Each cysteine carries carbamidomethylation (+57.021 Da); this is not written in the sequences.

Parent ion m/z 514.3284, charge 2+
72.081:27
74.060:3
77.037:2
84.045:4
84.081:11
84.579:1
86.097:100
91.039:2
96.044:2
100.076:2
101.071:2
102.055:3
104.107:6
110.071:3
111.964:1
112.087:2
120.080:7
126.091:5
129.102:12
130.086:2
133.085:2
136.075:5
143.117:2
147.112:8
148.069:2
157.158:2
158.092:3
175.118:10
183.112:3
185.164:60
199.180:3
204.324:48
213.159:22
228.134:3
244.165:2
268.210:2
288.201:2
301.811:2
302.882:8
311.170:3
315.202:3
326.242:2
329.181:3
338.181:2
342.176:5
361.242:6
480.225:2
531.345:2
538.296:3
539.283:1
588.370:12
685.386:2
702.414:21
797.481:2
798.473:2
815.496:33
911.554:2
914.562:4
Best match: LVINGK(ac)TLK
Reliability: 90%
Chemical formula: C47H86N12O13
Theoretical neutral mass: 1026.6437 Da
Precursor error: -1.4 ppm
Explained intensity: 72%
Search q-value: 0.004
Order taken from the database: T7-L8
Interpreted peaks: 147.11: y1; 361.24: y3; 531.35: y4; 588.37: y5; 702.41: y6; 815.50: y7; 914.56: y8; 213.16: b2; 326.24: b3; 129.10: y1-18; 130.09: y1-17; 685.39: y6-17; 797.48: y7-18; 798.47: y7-17; 185.16: a2; 228.13: int(IN); 311.17: int(GK(ac)T-18); 329.18: int(GK(ac)T); 342.18: int(NGK(ac)); 72.08: Imm-V; 74.06: Imm-T; 84.08: Imm-K-17; 86.10: Imm-L/I; 126.09: Imm-K(ac)-17; 143.12: Imm-K(ac)

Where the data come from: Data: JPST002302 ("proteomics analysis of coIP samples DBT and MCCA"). Sample: Mus musculus. Experimental condition: treatment: anti-DBT antibody pull-down. Digestion protease: trypsin. The spectra come from Q Exactive, and fragmentation was by HCD.